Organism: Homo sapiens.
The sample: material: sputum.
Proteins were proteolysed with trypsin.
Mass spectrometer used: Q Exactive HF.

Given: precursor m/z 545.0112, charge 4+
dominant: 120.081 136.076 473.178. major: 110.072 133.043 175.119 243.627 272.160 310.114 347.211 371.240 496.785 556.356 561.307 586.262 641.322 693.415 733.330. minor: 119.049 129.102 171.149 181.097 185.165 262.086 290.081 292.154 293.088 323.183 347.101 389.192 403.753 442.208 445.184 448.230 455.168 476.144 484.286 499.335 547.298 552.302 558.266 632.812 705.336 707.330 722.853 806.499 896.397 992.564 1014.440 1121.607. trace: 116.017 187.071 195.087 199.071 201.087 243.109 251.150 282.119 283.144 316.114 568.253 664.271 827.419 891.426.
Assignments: 175.119 y1; 371.240 y3; 499.335 y4; 556.356 y5; 693.415 y6; 347.211 y6++; 806.499 y7; 403.753 y7++; 992.564 y9; 496.785 y9++; 1121.607 y10; 561.307 y10++; 641.322 y11++; 722.853 y12++; 310.114 b2; 473.178 b3; 586.262 b4; 733.330 b5; 896.397 b6; 552.302 y10-H2O++; 632.812 y11-NH3++; 455.168 b3-H2O; 568.253 b4-H2O; 282.119 a2; 445.184 a3; 558.266 a4; 705.336 a5; 187.071 int(EG); 195.087 int(HG); 251.150 int(LH); 262.086 int(C(+57.02)E-CO); 290.081 int(C(+57.02)E); 316.114 int(EGE); 323.183 int(HGK); 347.101 int(C(+57.02)EG); 476.144 int(C(+57.02)EGE); 110.072 imm(H); 120.081 imm(F); 133.043 imm(C(cam)); 136.076 imm(Y)
Candidate peptides:
1) DH(+57.02)YIFYC(+57.02)EGELHGKPVR, probability 40%
2) (+57.02)-DHYIFYC(+57.02)EGELHGKPVR, probability 25%
3) D(+57.02)HYIFYC(+57.02)EGELHGKPVR, probability 5%
4) none of these, probability 30%
Observed mass: 2176.016 Da